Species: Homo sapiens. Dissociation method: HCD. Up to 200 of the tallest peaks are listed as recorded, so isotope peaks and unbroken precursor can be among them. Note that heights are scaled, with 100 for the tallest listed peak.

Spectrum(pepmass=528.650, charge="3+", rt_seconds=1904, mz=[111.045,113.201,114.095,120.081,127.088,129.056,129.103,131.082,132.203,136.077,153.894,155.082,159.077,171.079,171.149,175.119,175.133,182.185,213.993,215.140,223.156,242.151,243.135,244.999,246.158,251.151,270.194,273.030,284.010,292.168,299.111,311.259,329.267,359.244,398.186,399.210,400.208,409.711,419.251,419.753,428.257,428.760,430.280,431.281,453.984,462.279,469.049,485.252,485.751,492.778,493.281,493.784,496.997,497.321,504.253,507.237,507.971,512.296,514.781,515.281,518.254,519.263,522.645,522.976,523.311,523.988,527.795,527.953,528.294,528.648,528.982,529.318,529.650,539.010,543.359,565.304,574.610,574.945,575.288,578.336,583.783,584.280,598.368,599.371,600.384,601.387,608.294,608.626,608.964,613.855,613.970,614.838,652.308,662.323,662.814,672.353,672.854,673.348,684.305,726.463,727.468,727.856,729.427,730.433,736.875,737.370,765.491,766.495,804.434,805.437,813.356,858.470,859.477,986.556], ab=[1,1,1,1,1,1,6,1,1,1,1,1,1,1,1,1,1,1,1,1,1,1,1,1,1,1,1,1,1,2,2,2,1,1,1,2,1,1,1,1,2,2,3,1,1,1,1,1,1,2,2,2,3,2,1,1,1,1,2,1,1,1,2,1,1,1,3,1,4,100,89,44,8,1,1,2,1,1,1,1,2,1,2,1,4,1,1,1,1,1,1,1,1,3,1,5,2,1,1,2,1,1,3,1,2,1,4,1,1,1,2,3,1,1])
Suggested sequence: LRQVTKEEGLALAR
Reliability: firm, 99%
Other contenders: -
Calculated mass: 1582.9155 Da | Protein: GTP-binding protein Rit1 (RIT1, Q92963) | Order not shown by the fragments: L1-R2, Q3-V4
Peak assignments:
- b2-17^2, 127.088
- y1, 175.119
- int GLA, 242.151
- y2, 246.158
- b2, 270.194
- y3, 359.244
- b7-18^2, 419.251
- b7-18^2 isotope, 419.753
- b7^2, 428.257
- b7^2 isotope, 428.760
- y4, 430.280
- y4 isotope, 431.281
- b8^2, 492.778
- b8^2 isotope, 493.281
- b8^2 2nd isotope, 493.784
- b4, 497.321
- precursor-18^3, 522.645
- precursor-18^3 isotope, 522.976
- precursor-18^3 2nd isotope, 523.311
- precursor^3, 528.648
- precursor^3 isotope, 528.982
- precursor^3 2nd isotope, 529.318
- precursor^3 3rd isotope, 529.650
- y5, 543.359
- b5, 598.368
- b5 isotope, 599.371
- y6, 600.384
- y6 isotope, 601.387
- b6, 726.463
- b6 isotope, 727.468
- y7, 729.427
- y7 isotope, 730.433
- y8, 858.470
- y8 isotope, 859.477
- y9, 986.556